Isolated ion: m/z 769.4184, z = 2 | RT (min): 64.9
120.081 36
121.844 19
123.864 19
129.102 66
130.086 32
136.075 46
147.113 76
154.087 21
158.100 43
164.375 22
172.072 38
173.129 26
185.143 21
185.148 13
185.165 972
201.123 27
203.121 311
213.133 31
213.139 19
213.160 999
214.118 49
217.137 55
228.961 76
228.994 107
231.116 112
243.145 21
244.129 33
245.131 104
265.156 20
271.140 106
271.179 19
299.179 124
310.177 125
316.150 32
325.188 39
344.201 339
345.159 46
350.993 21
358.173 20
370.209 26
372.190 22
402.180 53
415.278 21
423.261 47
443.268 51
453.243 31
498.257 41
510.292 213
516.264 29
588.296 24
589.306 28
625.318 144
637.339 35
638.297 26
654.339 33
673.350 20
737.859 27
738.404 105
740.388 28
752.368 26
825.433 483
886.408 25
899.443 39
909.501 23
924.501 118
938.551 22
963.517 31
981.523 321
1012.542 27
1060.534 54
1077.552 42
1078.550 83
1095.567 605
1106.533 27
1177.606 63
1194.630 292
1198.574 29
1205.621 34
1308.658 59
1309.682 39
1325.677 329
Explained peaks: [(213.160, "b2"), (185.165, "a2"), (1095.567, "y10"), (825.433, "y7"), (344.201, "b3"), (1325.677, "y12"), (981.523, "y9"), (203.121, "MV-CO internal"), (1194.630, "y11"), (510.292, "y4"), (625.318, "y5"), (310.177, "y2"), (924.501, "y8"), (231.116, "MV internal"), (271.140, "VNG internal"), (738.404, "y6"), (245.131, "IM internal"), (1078.550, "y10-NH3"), (147.113, "y1"), (129.102, "y1-H2O"), (1177.606, "y11-NH3"), (1308.658, "y12-NH3"), (217.137, "IM-CO internal"), (402.180, "MVNG internal"), (443.268, "b4"), (214.118, "VN internal"), (423.261, "y3"), (136.075, "immonium Y"), (345.159, "MVN internal"), (1077.552, "y10-H2O"), (172.072, "NG internal"), (244.129, "GVS internal"), (654.339, "y12-H2O++"), (130.086, "y1-NH3"), (316.150, "SLD internal"), (963.517, "y9-H2O"), (589.306, "y11-NH3++"), (201.123, "SL internal"), (370.209, "VNGV internal"), (173.129, "SL-CO internal"), (358.173, "NGVS internal")]
Match: VIMVNGVSLDSLYK (high, 99%)
Mods: none
Formula: C69H116N16O21S
Theoretical neutral mass: 1536.8222 Da
Share of listed intensity explained: 84%
Cleavages seen: 12 of 13
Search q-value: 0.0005
Neutral mass: 1536.822 Da
Residues whose order the peaks leave open: V1-I2

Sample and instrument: Experimental condition: organism: Metallosphaera javensis and Candidatus Micrarchaeota ARM-1; material: whole cells; treatment: co-culture with symbiont ARM-1. Peptides were produced with trypsin as the protease. Fragmentation by HCD; spectra measured on Orbitrap Exploris 480.